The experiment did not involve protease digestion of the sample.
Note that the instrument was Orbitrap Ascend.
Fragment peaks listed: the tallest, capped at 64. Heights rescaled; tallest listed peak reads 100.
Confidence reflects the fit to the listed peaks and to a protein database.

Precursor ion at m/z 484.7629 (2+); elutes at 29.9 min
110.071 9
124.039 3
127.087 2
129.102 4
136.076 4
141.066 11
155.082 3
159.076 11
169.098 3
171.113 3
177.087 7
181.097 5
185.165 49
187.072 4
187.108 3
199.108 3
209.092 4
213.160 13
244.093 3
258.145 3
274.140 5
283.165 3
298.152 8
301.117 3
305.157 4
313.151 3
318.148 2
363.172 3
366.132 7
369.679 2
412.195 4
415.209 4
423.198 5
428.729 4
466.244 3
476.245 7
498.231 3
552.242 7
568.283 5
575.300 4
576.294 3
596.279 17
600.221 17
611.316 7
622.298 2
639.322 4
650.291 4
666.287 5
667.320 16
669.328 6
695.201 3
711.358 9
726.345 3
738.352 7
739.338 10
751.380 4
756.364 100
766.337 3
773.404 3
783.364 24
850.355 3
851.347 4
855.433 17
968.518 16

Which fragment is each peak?
298.152 (y3 +HAA), 412.195 (y4 +N), 669.328 (y7 +GSL), 756.364 (y8 +S), 855.433 (y9 +V), 213.160 (b2 +IV), 738.352 (y8-H2O), 739.338 (y8-NH3), 369.679 (y8-H2O++), 185.165 (a2), 476.245 (prec-NH3++), 968.518 (prec), 169.098 (internal VS-H2O), 187.108 (internal VS), 258.145 (internal GSL), 110.071 (imm(H))

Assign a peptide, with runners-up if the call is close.
IVSGSLNHAA
Conf.: 99%
Probably co-isolated: GEGDIHENV, 2+, precursor 485.22. Ions: 187.072 (b2), 244.093 (b3), 498.231 (y4), 611.316 (y5), 726.345 (y6), 783.364 (y7)